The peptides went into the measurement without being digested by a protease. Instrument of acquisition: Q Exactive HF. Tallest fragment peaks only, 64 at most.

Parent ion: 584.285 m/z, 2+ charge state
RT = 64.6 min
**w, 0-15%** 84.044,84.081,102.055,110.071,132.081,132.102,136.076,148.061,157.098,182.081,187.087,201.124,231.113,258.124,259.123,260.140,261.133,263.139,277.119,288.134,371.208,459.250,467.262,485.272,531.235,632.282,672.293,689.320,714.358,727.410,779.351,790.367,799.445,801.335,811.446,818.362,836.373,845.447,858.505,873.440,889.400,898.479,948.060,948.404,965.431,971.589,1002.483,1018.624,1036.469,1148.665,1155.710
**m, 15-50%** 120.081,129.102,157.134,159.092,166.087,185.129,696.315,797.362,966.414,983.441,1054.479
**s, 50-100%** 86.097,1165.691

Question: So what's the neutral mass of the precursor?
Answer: Multiplying (m/z − 1.00728) by 2 gives a neutral mass of 1166.555 Da.

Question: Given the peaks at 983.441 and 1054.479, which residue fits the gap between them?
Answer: The peaks are 71.038 apart, matching alanine (A) with residue mass 71.037.

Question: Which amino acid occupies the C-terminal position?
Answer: Phenylalanine, i.e. F.

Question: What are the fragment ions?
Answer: 166.087: y1; 696.315: y6; 797.362: y7; 983.441: y8; 1054.479: y9; 185.129: b2; 371.208: b3; 873.440: b8; 1002.483: b9; 277.119: y2-H2O; 779.351: y7-H2O; 965.431: y8-H2O; 966.414: y8-NH3; 1036.469: y9-H2O; 157.134: a2; 845.447: a8; 258.124: internal AW; 260.140: internal WT-CO; 288.134: internal WT; 84.044: imm. E-H2O; 86.097: imm. L/I; 102.055: imm. E; 120.081: imm. F; 159.092: imm. W

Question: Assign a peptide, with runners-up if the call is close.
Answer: IAWTGRGMEF
Confidence in the match: 0.99

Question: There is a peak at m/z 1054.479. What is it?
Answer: The ion y9 gives the peak at m/z 1054.479; it corresponds to the last 9 residues (AWTGRGMEF), charge 1+.

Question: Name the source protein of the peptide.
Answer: ETS translocation variant 4 (ETV4, P43268, Homo sapiens), residues 360 to 369; number of other genes with the same peptide: 2.

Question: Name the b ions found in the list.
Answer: b2, b3, b8 and b9.